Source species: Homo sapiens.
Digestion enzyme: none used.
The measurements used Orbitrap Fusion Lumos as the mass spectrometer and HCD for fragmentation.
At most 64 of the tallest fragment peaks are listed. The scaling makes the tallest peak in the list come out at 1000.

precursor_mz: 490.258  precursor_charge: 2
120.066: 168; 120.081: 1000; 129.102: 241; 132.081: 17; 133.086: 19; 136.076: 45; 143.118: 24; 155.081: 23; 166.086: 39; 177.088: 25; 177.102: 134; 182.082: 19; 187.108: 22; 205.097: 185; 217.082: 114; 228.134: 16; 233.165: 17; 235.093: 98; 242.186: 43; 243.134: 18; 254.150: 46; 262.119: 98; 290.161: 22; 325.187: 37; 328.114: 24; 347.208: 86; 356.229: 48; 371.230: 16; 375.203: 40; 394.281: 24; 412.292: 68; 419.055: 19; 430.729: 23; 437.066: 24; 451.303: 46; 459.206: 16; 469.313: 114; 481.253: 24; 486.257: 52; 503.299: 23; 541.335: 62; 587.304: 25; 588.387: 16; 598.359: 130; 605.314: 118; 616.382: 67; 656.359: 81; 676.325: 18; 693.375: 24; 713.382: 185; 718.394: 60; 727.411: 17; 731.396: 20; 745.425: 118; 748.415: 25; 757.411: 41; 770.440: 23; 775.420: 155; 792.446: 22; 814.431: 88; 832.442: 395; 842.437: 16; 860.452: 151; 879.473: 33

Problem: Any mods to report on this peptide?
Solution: No, none to report.

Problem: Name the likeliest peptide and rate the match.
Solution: {"FGGLKLEDT": "99%"}

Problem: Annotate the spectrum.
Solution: y1 at 120.07; y2 at 235.09; y5 at 605.31; y6 at 718.39; y7 at 775.42; y8 at 832.44; b2 at 205.10; b3 at 262.12; b4 at 375.20; b5 at 503.30; b6 at 616.38; b7 at 745.43; b8 at 860.45; b8^2 at 430.73; y2-18 at 217.08; y4-18 at 459.21; y5-18 at 587.30; y7-18 at 757.41; y8-18 at 814.43; b7-18 at 727.41; b8-18 at 842.44; a2 at 177.10; a4 at 347.21; a6 at 588.39; prec-18^2 at 481.25; int. GGL at 228.13; int. LK at 242.19; int. LE at 243.13; int. GGLK at 356.23; int. KLE at 371.23; int. GLKL at 412.29; int. KLED at 486.26; F immonium at 120.08

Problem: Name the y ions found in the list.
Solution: y1, y2, y5, y6, y7 and y8.

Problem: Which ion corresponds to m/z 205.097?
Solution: m/z 205.097: b2, the first 2 residues (FG), charge 1+.

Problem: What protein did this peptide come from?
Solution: Hydroxymethylglutaryl-CoA synthase, mitochondrial (HMGCS2, P54868), residues 338 to 346.

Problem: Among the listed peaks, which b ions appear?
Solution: b2, b3, b4, b5, b6, b7 and b8.